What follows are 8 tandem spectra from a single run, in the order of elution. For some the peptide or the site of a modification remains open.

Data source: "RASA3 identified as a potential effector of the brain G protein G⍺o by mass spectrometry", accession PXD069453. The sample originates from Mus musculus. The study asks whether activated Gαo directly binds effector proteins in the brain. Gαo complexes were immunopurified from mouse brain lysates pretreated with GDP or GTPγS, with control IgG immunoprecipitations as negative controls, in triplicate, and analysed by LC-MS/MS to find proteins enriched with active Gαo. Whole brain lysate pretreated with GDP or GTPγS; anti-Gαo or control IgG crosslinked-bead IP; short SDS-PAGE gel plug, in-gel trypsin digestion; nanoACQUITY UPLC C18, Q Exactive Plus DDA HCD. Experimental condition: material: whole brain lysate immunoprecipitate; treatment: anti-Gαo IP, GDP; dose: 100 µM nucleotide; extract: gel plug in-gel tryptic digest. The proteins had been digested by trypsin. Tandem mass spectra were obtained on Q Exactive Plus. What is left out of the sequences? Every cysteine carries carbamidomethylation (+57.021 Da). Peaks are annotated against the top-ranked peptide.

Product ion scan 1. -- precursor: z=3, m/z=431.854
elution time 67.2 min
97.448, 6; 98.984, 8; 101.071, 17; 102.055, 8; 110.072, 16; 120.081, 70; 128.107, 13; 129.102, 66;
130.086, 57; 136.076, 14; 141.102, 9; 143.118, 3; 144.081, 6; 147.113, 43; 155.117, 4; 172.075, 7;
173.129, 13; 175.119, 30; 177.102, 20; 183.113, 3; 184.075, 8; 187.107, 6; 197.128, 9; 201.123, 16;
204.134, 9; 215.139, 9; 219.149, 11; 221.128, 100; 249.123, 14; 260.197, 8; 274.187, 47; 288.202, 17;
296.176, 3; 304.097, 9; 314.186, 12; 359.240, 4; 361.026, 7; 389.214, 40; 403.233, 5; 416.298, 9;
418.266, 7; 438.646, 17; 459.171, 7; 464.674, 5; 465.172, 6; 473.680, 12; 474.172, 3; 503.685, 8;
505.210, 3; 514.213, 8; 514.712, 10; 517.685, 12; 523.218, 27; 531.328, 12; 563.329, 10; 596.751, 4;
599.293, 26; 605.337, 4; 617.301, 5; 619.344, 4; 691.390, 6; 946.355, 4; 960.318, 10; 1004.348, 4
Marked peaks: 147.113 -> y1, 260.197 -> y2, 418.266 -> y4, 946.355 -> y9, 473.680 -> y9^2, 523.218 -> y10^2, 596.751 -> y11^2, 249.123 -> b2, 129.102 -> y1-18, 130.086 -> y1-17, 201.123 -> y4-17^2, 464.674 -> y9-18^2, 465.172 -> y9-17^2, 514.213 -> y10-18^2, 221.128 -> a2, 187.107 -> int(VS), 120.081 -> imm F, 514.712 -> y10-18^2+i
Interpretation: TFVSGACDASIK and a calcium ion in place of two protons (+37.947 Da), position not fixed by the fragments
Probability: 90%
Source protein: Guanine nucleotide-binding protein G(I)/G(S)/G(T) subunit beta-2 (Gnb2, P62880)

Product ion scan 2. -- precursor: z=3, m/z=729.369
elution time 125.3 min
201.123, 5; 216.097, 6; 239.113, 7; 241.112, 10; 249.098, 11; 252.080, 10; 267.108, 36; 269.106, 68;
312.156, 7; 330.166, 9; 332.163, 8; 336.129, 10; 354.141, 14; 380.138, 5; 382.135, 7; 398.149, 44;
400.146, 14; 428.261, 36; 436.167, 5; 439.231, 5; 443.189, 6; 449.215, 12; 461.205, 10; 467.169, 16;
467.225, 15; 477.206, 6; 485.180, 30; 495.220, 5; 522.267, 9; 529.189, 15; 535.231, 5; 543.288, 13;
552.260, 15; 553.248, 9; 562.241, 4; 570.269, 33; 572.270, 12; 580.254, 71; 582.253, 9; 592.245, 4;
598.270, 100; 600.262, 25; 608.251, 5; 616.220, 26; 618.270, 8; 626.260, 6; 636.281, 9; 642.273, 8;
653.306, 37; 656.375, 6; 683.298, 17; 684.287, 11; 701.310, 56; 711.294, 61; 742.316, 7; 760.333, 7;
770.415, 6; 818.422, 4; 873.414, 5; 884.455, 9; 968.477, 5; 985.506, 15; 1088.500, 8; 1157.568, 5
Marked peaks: 428.261 -> y4, 543.288 -> y5, 656.375 -> y6, 770.415 -> y7, 884.455 -> y8, 985.506 -> y9, 760.333 -> b7, 873.414 -> b8, 1088.500 -> b10, 968.477 -> y9-17, 742.316 -> b7-18
Interpretation: [Acetyl]-KACADATLSQITNNIDPVGR
Probability: 25%
Other contenders: something else (prob. 75%)

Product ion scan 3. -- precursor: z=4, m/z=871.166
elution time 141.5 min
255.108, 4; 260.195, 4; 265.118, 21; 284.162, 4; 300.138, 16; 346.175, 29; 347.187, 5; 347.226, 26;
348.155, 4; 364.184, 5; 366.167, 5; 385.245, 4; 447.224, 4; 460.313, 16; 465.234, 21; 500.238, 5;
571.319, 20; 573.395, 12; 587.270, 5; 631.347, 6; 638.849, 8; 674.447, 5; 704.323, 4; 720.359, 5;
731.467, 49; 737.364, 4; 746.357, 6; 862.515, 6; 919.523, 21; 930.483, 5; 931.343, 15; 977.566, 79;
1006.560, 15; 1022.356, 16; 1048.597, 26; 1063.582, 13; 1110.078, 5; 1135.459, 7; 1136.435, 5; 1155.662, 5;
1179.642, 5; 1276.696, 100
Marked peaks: 347.226 -> y3, 460.313 -> y4, 573.395 -> y5, 674.447 -> y6, 731.467 -> y7, 862.515 -> y8, 919.523 -> y9, 1006.560 -> y10, 1063.582 -> y11, 1110.078 -> y23^2, 284.162 -> b2, 500.238 -> b4, 587.270 -> b5, 1022.356 -> b8, 1135.459 -> b9, 385.245 -> int(GTLL)
Interpretation: [Delta:H(2)C(2)]-KESESCDCLQGFQLTHSLGGGTGSGMGTLLISK
Probability: 40%
Other contenders: something else (prob. 60%)

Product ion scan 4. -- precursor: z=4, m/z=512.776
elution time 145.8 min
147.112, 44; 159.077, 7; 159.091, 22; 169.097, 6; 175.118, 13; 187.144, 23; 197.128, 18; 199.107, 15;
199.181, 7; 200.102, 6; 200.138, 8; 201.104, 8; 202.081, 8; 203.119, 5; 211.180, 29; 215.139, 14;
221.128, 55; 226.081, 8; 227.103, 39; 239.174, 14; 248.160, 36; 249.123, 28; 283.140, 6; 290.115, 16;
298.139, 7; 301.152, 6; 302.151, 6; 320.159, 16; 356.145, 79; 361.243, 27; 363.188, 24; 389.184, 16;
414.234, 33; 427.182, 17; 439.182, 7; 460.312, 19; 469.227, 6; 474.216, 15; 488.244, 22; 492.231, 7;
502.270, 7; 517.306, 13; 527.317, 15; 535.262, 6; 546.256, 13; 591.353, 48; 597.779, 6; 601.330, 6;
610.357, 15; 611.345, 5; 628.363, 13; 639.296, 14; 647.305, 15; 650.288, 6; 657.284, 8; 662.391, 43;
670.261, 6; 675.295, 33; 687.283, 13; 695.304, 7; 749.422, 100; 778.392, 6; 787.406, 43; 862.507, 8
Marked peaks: 147.112 -> y1, 535.262 -> y3, 650.288 -> y4, 778.392 -> y5, 597.779 -> y9^2, 301.152 -> b3, 414.234 -> b4, 527.317 -> b5, 628.363 -> b6, 488.244 -> y7-18^2, 169.097 -> b2-17, 283.140 -> b3-18, 199.107 -> b4-17^2, 610.357 -> b6-18, 611.345 -> b6-17, 159.091 -> imm W
Interpretation: KGDILTLLNSTNKDW[Oxidation]WK
Probability: 35%
Other contenders: KGDILTLLNSTNKDWW[Oxidation]K (prob. 35%); something else (prob. 30%)
Localization is not certain.

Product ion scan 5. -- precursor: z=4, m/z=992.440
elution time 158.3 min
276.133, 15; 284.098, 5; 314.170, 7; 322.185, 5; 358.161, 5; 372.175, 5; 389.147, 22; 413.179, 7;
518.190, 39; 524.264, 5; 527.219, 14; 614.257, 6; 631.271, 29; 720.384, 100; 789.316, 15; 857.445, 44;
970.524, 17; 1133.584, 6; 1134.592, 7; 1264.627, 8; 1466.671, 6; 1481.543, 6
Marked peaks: 322.185 -> y2, 524.264 -> y4, 720.384 -> y6, 857.445 -> y7, 970.524 -> y8, 1133.584 -> y9, 1264.627 -> y10, 1466.671 -> y12, 389.147 -> b3, 518.190 -> b4, 631.271 -> b5, 276.133 -> int(FQ), 358.161 -> int(VEE), 372.175 -> int(EEL), 413.179 -> int(PEW), 527.219 -> int(PEWN), 789.316 -> int(PEWNFD), 1134.592 -> y9+i
Interpretation: CVEELPEWNFDGSSTFQSEGSNSDMYLHPVAMFR
Probability: 70%
Other contenders: CVEELPEWNFDGSSTFQSEGSNSNMYLHPVAMFR isolated at M+1 (prob. 15%); something else (prob. 15%)
Another sequence also explains some of the peaks.

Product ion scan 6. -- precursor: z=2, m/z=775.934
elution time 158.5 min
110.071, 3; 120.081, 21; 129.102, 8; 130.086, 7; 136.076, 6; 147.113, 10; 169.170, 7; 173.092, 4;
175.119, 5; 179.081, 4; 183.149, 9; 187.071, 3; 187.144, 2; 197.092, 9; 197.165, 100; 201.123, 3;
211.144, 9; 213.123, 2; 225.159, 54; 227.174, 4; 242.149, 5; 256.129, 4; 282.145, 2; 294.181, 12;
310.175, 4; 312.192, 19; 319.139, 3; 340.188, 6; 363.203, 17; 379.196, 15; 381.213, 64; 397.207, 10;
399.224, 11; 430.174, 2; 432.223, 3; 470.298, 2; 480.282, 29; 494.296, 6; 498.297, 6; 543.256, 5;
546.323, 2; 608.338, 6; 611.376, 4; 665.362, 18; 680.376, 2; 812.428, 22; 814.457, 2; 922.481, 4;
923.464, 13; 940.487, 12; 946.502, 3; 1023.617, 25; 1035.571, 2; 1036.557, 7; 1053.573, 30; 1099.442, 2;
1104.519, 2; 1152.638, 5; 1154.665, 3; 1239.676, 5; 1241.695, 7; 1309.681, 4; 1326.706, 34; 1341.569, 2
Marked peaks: 147.113 -> y1, 294.181 -> y2, 381.213 -> y3, 494.296 -> y4, 608.338 -> y5, 665.362 -> y6, 812.428 -> y7, 940.487 -> y8, 1053.573 -> y9, 1152.638 -> y10, 1239.676 -> y11, 1326.706 -> y12, 225.159 -> b2, 312.192 -> b3, 399.224 -> b4, 498.297 -> b5, 611.376 -> b6, 129.102 -> y1-18, 130.086 -> y1-17, 363.203 -> y3-18, 922.481 -> y8-18, 923.464 -> y8-17, 1035.571 -> y9-18, 1309.681 -> y12-17, 480.282 -> b5-18, 197.165 -> a2, 470.298 -> a5, 201.123 -> int(IS), 242.149 -> int(LQ), 319.139 -> int(FGN), 432.223 -> int(FGNI), 120.081 -> imm F
Interpretation: [Delta:H(2)C(2)]-VVSSVLQFGNISFK
Probability: 85%
Other contenders: something else (prob. 15%)
Mods: an acetaldehyde adduct on the N-terminus
Bonds covered: 12 of 13
Source protein: Myosin-10 (Myh10, Q61879)

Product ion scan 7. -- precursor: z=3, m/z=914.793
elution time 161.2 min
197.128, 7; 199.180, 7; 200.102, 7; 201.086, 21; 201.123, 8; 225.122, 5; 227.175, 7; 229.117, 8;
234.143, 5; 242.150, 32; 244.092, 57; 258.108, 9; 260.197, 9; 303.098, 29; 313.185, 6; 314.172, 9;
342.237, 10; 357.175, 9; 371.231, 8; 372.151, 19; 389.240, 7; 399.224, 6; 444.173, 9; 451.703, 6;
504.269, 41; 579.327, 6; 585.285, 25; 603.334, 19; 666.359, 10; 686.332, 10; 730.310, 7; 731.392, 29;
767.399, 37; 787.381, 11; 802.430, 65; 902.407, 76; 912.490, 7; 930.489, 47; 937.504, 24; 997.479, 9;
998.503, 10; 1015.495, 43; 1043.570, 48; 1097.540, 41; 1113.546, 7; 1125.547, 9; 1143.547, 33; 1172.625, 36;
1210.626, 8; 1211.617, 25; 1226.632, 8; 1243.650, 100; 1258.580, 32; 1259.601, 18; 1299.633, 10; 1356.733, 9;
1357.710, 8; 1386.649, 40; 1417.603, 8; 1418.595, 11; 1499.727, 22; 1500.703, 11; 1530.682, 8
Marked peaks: 260.197 -> y2, 389.240 -> y3, 504.269 -> y4, 603.334 -> y5, 731.392 -> y6, 802.430 -> y7, 930.489 -> y8, 1043.570 -> y9, 1172.625 -> y10, 1243.650 -> y11, 1356.733 -> y12, 399.224 -> b3, 585.285 -> b5, 686.332 -> b6, 787.381 -> b7, 902.407 -> b8, 451.703 -> b8^2, 1015.495 -> b9, 1143.547 -> b10, 1258.580 -> b11, 1386.649 -> b12, 1499.727 -> b13, 912.490 -> y8-18, 1226.632 -> y11-17, 997.479 -> b9-18, 1125.547 -> b10-18, 371.231 -> a3, 200.102 -> int(QA), 201.086 -> int(AE), 201.123 -> int(LD-28), 229.117 -> int(LD), 242.150 -> int(LQ), 244.092 -> int(QD), 313.185 -> int(QIA), 314.172 -> int(IAE), 357.175 -> int(DLQ), 372.151 -> int(QDQ)
Interpretation: [Acetyl]-KLDGETTDLQDQIAELQAQVDELK
Probability: 70%
Other contenders: something else (prob. 30%)

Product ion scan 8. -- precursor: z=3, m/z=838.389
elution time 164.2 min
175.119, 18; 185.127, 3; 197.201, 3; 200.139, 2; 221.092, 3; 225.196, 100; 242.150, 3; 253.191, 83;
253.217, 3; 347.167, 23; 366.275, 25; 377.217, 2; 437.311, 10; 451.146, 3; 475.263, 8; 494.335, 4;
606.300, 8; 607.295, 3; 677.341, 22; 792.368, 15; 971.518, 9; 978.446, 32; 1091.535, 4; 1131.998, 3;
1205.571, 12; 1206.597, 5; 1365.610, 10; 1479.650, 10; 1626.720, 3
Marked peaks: 175.119 -> y1, 347.167 -> y3, 475.263 -> y4, 606.300 -> y5, 677.341 -> y6, 792.368 -> y7, 978.446 -> y8, 1091.535 -> y9, 1205.571 -> y10, 1365.610 -> y11, 1479.650 -> y12, 1626.720 -> y13, 253.191 -> b2, 366.275 -> b3, 437.311 -> b4, 494.335 -> b5, 225.196 -> a2, 185.127 -> int(LA), 221.092 -> int(GY), 242.150 -> int(LAG), 451.146 -> int(GYDD)
Interpretation: [Delta:H(2)C(2)]-LLLAGYDDFNCNIWDAMKGDR
Probability: 90%
Mods: an acetaldehyde adduct on the N-terminus
Bonds covered: 16 of 20
Source protein: Guanine nucleotide-binding protein G(I)/G(S)/G(T) subunit beta-2 (Gnb2, P62880)